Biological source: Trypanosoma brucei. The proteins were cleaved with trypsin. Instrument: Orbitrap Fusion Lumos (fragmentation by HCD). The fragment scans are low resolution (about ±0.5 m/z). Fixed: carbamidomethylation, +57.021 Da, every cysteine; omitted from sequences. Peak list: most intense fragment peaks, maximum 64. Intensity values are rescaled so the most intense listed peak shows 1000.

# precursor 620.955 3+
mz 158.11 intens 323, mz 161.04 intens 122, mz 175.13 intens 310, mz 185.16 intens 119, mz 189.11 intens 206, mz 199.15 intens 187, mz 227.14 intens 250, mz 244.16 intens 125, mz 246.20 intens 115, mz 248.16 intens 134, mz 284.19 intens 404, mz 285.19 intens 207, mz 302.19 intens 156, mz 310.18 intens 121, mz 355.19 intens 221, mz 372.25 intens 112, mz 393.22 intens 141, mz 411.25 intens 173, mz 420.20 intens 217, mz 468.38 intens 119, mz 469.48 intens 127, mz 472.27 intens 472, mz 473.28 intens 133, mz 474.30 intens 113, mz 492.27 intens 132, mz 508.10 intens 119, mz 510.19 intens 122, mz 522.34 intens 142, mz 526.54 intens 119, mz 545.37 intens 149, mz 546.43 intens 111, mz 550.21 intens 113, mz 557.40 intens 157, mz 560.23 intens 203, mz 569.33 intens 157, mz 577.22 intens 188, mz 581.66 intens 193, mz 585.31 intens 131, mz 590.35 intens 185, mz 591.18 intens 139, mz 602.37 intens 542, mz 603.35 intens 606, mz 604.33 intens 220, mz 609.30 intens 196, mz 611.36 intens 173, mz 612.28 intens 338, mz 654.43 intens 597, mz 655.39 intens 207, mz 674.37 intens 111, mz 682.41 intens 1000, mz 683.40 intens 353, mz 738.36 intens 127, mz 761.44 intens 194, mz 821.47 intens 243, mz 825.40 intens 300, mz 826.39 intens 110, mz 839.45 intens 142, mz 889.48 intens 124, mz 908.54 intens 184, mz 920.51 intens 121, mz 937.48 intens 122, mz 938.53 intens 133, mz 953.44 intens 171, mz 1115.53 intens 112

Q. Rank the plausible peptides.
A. RGEEPLPEQSESEM[Oxidation]AR
Confidence: 99%
Runners-up: n/a

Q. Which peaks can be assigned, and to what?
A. 158.11: y1-NH3, 175.13: y1, 246.20: y2, 393.22: y3, 472.27: b4, 473.28: b4 isotope, 522.34: y4, 569.33: b5, 590.35: y10^2, 609.30: y5, 654.43: a6, 682.41: b6, 683.40: b6 isotope, 738.36: y6, 761.44: b7-H2O, 825.40: y7, 826.39: y7 isotope, 908.54: b8, 953.44: y8